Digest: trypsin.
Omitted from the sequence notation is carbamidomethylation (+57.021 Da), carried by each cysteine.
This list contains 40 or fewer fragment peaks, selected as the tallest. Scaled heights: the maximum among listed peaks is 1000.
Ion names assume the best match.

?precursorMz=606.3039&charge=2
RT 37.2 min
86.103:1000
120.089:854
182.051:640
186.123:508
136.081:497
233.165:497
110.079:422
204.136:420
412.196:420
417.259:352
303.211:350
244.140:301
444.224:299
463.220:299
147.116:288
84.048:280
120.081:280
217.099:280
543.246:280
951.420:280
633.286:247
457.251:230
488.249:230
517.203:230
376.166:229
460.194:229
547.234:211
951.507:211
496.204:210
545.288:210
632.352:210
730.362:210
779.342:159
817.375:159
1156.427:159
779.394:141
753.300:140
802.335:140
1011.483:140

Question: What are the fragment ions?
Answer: 147.116: y1 | 204.136: y2 | 303.211: y3 | 417.259: y4 | 545.288: y6 | 632.352: y7 | 779.394: y8 | 951.420: y10 | 186.123: y2-H2O | 233.165: a2 | 120.081: imm F

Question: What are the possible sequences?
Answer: IFGDFSGANVGK (0.99)